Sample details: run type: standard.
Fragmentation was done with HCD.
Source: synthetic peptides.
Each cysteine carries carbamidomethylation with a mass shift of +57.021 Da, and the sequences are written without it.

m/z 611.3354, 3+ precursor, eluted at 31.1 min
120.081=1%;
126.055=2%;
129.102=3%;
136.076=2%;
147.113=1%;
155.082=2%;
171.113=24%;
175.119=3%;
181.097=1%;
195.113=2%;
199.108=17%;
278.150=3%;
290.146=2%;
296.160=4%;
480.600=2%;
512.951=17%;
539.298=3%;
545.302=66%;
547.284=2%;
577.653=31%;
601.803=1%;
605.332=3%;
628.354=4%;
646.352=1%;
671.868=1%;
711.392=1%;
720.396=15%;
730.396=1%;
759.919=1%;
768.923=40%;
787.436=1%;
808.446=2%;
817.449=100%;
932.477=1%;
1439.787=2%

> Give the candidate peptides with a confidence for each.
TPPPPSPLLGTQVKEDR [very high]

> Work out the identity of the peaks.
817.45 y(15) 2+; 545.30 y(15) 3+; 768.92 y(14) 2+; 577.65 y(16) 3+; 171.11 a(2); 199.11 b(2); 512.95 y(14) 3+; 720.40 y(13) 2+; 628.35 y(11) 2+; 296.16 b(3); 605.33 p-H2O 3+; 175.12 y(1); 278.15 b(3)-H2O; 808.45 y(15)-H2O 2+; 195.11 int. PP; 290.15 y(2); 547.28 y(4); 1439.79 y(13); 646.35 y(5); 932.48 y(8); 759.92 y(14)-H2O 2+; 671.87 y(12) 2+; 711.39 y(13)-H2O 2+; 787.44 b(8); 181.10 b(2)-H2O